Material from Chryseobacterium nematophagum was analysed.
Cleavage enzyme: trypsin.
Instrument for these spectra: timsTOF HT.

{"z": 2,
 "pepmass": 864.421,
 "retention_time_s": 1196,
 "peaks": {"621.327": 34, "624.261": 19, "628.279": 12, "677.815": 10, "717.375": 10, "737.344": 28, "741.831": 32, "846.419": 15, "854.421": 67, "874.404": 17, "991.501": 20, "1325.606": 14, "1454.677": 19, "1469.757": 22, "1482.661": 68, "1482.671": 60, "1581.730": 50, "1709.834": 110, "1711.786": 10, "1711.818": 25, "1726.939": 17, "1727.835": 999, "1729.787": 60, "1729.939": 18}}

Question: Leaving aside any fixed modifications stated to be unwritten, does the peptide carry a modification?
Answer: No.

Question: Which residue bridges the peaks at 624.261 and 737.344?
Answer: Measured gap 113.083 versus residue mass 113.084: a match to leucine or isoleucine (L/I).

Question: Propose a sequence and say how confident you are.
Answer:
1) EEVEHLHHNEVEVK, confident, 99%

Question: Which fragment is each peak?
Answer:
y10^2 621.327
b5 624.261
y6 717.375
b6 737.344
b12^2 741.831
y7 854.421
b7 874.404
y8 991.501
y12 1469.757
b12 1482.661
b13 1581.730
parent 1727.835